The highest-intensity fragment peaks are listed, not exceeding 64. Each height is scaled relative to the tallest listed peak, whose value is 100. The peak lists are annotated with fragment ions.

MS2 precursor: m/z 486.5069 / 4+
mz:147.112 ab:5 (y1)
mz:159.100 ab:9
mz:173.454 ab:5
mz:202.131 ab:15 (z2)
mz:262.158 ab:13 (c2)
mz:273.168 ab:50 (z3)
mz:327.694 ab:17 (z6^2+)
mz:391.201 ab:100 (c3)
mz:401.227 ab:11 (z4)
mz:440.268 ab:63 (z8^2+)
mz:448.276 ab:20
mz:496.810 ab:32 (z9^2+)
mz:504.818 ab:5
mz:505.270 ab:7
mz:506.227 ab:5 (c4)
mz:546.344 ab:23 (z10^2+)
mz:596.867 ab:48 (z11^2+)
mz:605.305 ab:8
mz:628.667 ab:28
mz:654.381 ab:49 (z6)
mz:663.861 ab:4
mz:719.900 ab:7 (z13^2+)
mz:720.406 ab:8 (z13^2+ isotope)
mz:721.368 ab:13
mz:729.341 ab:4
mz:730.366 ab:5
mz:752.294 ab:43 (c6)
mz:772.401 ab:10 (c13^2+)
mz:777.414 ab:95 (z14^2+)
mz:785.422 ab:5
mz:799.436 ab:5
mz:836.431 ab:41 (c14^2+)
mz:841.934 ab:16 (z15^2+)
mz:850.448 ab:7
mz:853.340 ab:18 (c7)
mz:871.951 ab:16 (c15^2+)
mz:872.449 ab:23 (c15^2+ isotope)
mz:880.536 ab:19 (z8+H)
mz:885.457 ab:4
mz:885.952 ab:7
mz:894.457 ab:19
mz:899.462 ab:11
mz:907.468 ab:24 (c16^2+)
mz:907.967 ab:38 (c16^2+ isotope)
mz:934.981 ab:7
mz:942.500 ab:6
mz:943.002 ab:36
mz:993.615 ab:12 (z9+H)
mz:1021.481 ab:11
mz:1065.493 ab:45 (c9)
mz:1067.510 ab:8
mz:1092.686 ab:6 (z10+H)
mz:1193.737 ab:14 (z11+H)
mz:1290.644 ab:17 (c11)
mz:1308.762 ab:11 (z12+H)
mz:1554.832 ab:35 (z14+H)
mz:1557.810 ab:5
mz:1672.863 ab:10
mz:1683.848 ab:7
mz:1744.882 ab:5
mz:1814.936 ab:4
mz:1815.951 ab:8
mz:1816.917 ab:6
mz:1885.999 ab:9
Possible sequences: {"LMEDMDTVIKPRPQAAK": "99%"}
Formula: C83H143N23O26S2; Error: -1.6 ppm; Intensity explained: 76%; Cleavages seen: 12 of 16; Organism: Mus musculus; Observed mass: 1941.998 Da; Stretches of unproven order: L1-M2, M5-D6, K10-P11, R12-P13

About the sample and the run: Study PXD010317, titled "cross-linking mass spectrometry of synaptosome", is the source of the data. The analysed material came from Mus musculus. Experimental condition: run type: fraction series; strain: C57BL/6; material: hippocampus; extract: synaptosome fraction; treatment: DSSO cross-linking; fraction: SCX fraction 17. Protein digestion was performed with trypsin. Note that the data were acquired on LTQ Orbitrap Elite with ETD fragmentation.